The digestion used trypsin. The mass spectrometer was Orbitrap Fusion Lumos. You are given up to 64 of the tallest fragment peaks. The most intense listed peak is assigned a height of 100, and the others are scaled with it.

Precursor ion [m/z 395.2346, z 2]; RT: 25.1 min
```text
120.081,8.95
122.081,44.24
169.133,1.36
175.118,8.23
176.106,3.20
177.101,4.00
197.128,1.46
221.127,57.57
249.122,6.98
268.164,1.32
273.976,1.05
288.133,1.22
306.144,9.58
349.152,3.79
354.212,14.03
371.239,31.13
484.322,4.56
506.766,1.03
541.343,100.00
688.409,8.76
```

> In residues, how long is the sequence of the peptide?
Residue count: 7.

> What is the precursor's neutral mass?
788.455 Da; that is (m/z − 1.00728) times 2.

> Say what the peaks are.
120.081 [immonium F], 169.133 [int(PV-CO)], 175.118 [y1+], 197.128 [int(PV)], 221.127 [a2+], 249.122 [b2+], 268.164 [int(GIP)], 288.133 [b3-H2O+], 306.144 [b3+], 354.212 [y3-NH3+], 371.239 [y3+], 484.322 [y4+], 541.343 [y5+], 688.409 [y6+]

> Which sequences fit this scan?
TFGIPVR (99%)

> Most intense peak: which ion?
The signal at m/z 541.343 corresponds to y5+, namely the last 5 residues (GIPVR), charge 1+.